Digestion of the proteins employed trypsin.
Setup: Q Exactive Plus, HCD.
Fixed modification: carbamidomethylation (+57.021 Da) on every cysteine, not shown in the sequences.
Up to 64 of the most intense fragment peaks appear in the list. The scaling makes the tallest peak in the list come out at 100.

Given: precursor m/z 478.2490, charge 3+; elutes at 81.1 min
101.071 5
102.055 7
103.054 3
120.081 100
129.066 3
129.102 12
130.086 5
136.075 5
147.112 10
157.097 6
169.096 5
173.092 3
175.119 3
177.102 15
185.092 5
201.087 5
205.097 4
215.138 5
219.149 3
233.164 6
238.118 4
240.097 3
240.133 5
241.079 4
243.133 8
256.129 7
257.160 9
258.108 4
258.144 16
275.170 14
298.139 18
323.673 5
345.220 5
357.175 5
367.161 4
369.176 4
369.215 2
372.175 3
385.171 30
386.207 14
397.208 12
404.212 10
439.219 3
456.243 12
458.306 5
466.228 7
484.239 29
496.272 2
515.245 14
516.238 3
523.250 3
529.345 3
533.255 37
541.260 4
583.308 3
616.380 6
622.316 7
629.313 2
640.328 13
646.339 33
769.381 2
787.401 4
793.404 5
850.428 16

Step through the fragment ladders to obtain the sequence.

The precursor sits at m/z 478.2490 with charge 3+, so the neutral mass is 1431.725 Da.

For the y series, read from the C-terminus and start from water plus a proton (19.018):
y1 147.112: +128.094 = K
y2 275.170: +128.058 = Q
y3 404.212: +129.042 = E
y4 533.255: +129.043 = E
y5 646.339: +113.084 = L/I
y6 793.404: +147.065 = F
y7 850.428: +57.024 = G
Delta mass, final y ion to intact peptide (MH+): 582.30 = an unread stretch

From the N-terminus, the b series, with one proton (1.007) as its origin:
b2 185.092: +184.085 = possibly P + S
b3 256.129: +71.037 = A
b4 385.171: +129.042 = E
b5 484.239: +99.068 = V
b6 583.308: +99.069 = V
b7 640.328: +57.020 = G
b8 787.401: +147.073 = F

That gives <184.085>AEVVGFLEEQK; these steps do not settle the rest. Any L could be I.

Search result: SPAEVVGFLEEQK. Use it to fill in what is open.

184.085 Da is SP, whose residues add up to 184.085.
The whole peptide comes to 1431.725 Da, against 1431.725 measured.

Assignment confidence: 99%
Peak labels: imm F (120.081), y4 (533.255), y5 (646.339), b4 (385.171), b5 (484.239), int. PAE (298.139), y7 (850.428), y2-NH3 (258.144), int. GF-CO (177.102), y2 (275.170), y4-H2O (515.245), y3-H2O (386.207), b7 (640.328), y1-H2O (129.102), y6(2+) (397.208), a5 (456.243), y1 (147.112), y3 (404.212), y2-H2O (257.160), int. LE (243.133), imm E (102.055), b3 (256.129), b5-H2O (466.228), b7-H2O (622.316), a2 (157.097), int. PA (169.096), y6 (793.404), imm Q (101.071), int. LE-CO (215.138), a4 (357.175), y5(2+) (323.673), b2 (185.092), y1-NH3 (130.086), int. AE (201.087), b8 (787.401), b3-H2O (238.118), int. GF (205.097), b4-H2O (367.161), int. EQ (258.108), b6 (583.308), int. EQ-H2O (240.097), int. LEE (372.175), int. AE-CO (173.092), int. PAEVV (496.272), y5-NH3 (629.313), b8-H2O (769.381)